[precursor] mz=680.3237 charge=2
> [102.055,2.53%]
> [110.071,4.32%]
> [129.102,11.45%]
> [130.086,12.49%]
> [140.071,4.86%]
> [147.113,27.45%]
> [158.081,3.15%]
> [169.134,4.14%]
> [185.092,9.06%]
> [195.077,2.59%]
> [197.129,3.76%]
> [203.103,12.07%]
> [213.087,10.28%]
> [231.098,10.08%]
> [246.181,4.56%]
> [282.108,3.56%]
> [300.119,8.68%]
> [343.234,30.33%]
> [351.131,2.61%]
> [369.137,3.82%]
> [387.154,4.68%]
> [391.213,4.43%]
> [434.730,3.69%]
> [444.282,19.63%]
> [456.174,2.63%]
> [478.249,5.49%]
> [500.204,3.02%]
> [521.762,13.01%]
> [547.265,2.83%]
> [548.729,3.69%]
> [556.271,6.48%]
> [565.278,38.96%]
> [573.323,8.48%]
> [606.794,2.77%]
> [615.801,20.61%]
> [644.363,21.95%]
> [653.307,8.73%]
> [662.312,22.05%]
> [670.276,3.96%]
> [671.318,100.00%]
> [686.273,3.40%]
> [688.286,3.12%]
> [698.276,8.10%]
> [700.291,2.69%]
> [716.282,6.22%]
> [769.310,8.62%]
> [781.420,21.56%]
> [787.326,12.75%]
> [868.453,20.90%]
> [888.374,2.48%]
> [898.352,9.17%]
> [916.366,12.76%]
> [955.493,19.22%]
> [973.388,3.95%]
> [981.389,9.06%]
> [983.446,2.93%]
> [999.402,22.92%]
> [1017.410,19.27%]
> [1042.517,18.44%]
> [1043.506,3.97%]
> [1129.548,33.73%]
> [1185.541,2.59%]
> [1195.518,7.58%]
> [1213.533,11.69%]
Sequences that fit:
  ETSSSSHAETPVK, almost certain, 99%
Modifications: none
Formula: C55H90N16O24
Mass error: +1.1 ppm
Share of listed intensity explained: 87%
Neutral mass: 1358.633 Da
Ion assignments: {"p-H2O++": 671.318, "y11++": 565.278, "y11": 1129.548, "y3": 343.234, "y1": 147.113, "b10-H2O": 999.402, "y6": 644.363, "y7": 781.420, "y8": 868.453, "y12++": 615.801, "y4": 444.282, "b10": 1017.410, "y9": 955.493, "y10": 1042.517, "y10++": 521.762, "b9": 916.366, "b8": 787.326, "y1-NH3": 130.086, "a2": 203.103, "b12": 1213.533, "y1-H2O": 129.102, "b2-H2O": 213.087, "b2": 231.098, "b9-H2O": 898.352, "b3-H2O": 300.119, "b8-H2O": 769.310, "y5": 573.323, "b7-H2O": 698.276, "b12-H2O": 1195.518, "y11-H2O++": 556.271, "b7": 716.282, "y9++": 478.249, "b4-H2O": 387.154, "y2": 246.181, "y7++": 391.213, "Imm-H": 110.071, "int. PV-CO": 169.134, "int. PV": 197.129, "b11-H2O++": 548.729, "y8++": 434.730, "a7": 688.286, "b10-H2O++": 500.204, "y12-H2O++": 606.794, "a12": 1185.541, "a1": 102.055, "a9": 888.374}

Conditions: Origin (species): Akkermansia muciniphila ATCC BAA-835. The sample: strain: MucT (ATCC BAA-835); material: cells; medium: basal medium; treatment: vehicle control; time: 12 h. The protease used was trypsin. Fragment spectra were generated by HCD and measured on Orbitrap Exploris 480.